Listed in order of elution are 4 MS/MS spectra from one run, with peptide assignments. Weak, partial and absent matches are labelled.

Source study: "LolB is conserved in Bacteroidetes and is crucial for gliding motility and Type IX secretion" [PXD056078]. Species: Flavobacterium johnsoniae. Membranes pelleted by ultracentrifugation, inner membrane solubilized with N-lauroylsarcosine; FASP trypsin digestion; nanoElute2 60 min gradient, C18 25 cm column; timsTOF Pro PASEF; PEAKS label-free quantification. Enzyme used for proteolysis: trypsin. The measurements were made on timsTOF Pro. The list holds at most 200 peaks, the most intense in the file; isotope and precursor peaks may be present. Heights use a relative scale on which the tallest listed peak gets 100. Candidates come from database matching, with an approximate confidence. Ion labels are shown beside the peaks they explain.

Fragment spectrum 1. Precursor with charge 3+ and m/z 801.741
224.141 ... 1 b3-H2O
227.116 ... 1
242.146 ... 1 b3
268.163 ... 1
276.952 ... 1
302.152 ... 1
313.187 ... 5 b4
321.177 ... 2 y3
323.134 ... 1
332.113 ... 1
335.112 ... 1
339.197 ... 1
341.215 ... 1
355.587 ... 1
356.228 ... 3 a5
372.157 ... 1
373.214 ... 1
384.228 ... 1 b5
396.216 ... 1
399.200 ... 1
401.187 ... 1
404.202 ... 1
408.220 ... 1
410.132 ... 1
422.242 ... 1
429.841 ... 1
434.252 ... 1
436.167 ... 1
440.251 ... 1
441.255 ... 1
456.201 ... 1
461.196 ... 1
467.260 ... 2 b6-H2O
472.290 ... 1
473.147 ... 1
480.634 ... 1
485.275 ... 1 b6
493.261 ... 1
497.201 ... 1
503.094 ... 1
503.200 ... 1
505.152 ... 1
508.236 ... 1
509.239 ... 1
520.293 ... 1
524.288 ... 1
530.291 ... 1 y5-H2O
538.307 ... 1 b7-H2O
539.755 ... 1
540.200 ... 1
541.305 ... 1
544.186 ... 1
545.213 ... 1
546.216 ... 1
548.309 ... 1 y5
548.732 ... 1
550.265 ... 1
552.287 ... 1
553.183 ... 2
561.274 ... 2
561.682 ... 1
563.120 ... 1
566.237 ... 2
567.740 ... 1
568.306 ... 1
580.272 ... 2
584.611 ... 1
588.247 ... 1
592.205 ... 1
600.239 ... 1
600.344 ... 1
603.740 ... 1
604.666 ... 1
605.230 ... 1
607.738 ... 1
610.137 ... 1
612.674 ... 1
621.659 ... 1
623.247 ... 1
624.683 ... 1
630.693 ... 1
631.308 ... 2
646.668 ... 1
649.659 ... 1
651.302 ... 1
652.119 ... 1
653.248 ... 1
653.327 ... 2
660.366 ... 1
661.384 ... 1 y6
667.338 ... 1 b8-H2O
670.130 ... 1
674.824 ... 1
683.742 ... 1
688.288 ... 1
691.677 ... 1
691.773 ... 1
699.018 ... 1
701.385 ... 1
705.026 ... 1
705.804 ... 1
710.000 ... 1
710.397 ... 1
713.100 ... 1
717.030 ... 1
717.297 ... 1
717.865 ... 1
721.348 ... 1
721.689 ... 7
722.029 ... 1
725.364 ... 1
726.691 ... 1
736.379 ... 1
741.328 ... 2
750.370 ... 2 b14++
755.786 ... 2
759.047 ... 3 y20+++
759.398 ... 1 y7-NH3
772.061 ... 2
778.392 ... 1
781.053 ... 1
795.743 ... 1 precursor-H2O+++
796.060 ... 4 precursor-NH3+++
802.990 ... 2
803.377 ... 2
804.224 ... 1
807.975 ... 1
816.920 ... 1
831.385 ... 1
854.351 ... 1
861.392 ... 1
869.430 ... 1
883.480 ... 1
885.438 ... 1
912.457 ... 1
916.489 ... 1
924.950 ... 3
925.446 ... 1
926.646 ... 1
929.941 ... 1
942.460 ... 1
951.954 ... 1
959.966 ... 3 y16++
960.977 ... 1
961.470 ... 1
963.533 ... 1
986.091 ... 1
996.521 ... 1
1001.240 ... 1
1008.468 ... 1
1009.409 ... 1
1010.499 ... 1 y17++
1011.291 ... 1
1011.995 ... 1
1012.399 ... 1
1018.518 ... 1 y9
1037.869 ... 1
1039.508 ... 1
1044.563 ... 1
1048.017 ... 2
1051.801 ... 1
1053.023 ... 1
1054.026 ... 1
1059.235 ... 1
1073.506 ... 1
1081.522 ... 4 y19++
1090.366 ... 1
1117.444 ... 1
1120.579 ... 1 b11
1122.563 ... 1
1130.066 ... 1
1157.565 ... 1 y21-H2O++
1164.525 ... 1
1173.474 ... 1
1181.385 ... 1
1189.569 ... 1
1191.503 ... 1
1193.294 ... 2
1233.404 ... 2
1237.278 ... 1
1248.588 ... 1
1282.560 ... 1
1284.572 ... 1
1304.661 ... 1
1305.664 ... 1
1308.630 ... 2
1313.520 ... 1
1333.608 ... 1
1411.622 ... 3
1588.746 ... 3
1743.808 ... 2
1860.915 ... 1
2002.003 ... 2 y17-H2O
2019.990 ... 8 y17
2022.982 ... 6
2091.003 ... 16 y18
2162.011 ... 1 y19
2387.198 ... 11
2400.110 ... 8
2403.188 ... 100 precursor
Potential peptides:
#1 AGLAATAESYK[Carbamidomethyl]QHNQDLINSSK 20%
#2 AGLAATAESYKQH[Carbamidomethyl]NQDLINSSK 20%
Localization is not certain.
Precursor neutral mass: 2402.201 Da

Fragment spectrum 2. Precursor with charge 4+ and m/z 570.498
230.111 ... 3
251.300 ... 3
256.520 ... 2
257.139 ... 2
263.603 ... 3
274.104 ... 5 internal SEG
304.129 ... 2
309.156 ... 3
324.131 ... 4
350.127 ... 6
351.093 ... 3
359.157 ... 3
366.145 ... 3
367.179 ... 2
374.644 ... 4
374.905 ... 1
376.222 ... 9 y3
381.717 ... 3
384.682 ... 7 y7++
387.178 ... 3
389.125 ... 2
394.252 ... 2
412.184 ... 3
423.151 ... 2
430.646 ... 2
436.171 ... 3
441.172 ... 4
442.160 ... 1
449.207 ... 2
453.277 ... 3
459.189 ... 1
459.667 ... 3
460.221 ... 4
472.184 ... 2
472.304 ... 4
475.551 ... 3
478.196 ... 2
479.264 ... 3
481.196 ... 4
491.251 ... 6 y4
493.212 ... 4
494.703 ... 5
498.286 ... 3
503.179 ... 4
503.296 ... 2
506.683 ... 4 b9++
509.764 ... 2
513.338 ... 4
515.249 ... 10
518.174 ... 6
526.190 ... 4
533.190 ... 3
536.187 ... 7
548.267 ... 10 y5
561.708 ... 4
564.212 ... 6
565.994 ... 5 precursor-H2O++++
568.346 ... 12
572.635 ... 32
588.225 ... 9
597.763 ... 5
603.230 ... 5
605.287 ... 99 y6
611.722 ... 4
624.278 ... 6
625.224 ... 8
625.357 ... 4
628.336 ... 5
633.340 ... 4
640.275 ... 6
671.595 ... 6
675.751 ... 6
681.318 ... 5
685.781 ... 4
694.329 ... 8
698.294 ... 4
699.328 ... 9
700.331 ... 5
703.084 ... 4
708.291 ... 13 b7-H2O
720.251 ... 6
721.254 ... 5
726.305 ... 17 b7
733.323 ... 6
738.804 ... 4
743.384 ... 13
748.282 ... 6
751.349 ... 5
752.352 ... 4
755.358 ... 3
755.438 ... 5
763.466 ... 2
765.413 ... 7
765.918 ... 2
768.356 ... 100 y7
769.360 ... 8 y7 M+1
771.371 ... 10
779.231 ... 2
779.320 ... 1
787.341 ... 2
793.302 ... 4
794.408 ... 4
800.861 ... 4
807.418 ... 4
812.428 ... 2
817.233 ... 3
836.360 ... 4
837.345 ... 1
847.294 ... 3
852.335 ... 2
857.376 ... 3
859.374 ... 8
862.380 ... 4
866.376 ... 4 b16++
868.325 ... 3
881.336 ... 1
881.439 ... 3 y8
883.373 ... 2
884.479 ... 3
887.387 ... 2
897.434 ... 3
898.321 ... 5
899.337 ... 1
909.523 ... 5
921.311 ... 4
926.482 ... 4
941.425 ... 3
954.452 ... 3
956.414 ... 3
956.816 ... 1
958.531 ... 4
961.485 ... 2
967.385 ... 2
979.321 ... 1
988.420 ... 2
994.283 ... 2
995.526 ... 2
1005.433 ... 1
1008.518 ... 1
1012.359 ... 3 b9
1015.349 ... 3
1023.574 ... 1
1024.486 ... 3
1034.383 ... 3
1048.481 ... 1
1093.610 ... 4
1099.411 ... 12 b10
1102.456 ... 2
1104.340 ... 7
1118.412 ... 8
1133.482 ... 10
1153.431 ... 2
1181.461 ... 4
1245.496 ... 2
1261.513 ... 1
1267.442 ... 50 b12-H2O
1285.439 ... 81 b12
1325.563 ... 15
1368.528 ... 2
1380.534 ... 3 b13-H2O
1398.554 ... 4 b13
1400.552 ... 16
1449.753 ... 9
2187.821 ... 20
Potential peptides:
#1 LDHSEGSFDSADLIYGGDTQK with an aluminium ion in place of three protons (+23.958 Da) (unlocalised) 90%
Precursor neutral mass: 2277.963 Da

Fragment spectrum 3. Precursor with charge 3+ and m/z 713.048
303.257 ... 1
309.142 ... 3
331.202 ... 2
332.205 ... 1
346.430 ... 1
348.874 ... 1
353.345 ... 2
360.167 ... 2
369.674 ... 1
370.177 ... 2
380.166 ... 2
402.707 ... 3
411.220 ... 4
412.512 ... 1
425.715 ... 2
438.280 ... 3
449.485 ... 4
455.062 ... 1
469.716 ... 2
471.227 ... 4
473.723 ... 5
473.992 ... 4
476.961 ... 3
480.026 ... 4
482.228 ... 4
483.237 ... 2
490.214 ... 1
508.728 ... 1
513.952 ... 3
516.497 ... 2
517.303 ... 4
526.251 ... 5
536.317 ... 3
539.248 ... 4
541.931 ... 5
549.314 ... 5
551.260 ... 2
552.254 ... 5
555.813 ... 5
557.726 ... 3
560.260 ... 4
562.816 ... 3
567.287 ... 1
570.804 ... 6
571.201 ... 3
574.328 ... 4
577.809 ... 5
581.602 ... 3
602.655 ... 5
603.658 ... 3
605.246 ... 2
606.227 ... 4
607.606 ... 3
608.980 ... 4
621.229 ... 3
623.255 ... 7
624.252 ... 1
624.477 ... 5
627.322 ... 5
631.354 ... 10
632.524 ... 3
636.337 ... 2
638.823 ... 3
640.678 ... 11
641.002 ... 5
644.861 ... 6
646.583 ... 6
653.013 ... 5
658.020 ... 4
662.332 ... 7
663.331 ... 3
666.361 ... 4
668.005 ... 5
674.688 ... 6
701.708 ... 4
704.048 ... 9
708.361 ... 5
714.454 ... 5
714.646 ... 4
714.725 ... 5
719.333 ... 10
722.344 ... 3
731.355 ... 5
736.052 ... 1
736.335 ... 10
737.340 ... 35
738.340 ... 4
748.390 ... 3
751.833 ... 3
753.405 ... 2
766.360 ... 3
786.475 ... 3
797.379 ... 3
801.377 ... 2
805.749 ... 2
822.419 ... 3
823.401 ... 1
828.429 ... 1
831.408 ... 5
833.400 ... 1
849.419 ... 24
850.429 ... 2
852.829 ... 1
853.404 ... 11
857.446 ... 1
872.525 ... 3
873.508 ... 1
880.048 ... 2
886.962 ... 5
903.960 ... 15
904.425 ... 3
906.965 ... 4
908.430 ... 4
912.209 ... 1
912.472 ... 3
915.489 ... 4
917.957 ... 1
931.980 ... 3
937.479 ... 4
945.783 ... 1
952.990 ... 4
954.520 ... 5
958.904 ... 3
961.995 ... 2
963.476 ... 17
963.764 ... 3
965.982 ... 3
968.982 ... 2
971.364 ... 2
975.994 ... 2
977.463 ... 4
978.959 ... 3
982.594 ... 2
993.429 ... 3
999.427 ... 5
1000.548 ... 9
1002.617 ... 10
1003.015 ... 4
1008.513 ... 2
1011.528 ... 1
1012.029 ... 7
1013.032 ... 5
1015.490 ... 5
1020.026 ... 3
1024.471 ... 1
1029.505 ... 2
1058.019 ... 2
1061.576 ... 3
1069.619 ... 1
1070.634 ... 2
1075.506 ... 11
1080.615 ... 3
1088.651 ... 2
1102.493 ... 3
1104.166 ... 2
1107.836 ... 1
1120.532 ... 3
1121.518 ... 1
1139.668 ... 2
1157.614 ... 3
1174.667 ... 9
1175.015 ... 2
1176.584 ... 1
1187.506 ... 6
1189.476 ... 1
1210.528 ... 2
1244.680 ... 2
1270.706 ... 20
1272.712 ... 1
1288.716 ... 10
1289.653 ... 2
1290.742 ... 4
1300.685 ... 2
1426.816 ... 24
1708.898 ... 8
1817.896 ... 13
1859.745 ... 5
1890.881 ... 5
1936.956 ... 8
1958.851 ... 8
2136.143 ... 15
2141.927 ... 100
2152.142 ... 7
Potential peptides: unassigned
Precursor neutral mass: 2136.122 Da

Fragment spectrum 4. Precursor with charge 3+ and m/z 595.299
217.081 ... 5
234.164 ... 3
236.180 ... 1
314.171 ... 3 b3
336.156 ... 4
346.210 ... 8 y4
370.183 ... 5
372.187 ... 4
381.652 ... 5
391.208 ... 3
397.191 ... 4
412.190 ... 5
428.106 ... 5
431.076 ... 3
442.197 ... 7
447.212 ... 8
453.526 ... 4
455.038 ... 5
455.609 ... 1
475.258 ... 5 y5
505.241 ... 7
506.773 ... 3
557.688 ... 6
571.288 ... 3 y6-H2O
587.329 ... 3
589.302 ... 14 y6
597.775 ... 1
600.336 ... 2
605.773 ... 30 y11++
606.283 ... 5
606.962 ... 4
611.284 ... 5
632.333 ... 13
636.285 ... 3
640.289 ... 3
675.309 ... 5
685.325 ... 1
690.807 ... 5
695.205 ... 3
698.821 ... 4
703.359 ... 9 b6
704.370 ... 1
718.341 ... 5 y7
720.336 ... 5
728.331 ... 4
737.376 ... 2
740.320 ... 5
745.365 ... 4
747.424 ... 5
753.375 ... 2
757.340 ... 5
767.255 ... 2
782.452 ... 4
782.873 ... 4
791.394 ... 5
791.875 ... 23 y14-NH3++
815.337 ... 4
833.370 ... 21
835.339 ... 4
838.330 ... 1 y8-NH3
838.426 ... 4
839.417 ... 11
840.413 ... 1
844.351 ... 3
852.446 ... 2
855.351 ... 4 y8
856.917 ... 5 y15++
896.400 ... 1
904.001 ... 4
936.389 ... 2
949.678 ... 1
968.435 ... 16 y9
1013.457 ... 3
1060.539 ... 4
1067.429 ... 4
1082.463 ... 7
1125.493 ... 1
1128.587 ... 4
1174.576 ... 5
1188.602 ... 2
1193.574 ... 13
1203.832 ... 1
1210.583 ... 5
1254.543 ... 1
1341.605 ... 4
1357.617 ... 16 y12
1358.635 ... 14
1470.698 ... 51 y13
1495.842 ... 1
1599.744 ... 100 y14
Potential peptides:
#1 ALELFELIDENEAAGK, carrying a sodium ion in place of a proton (+21.982 Da) at an undetermined site 90%
Precursor neutral mass: 1782.875 Da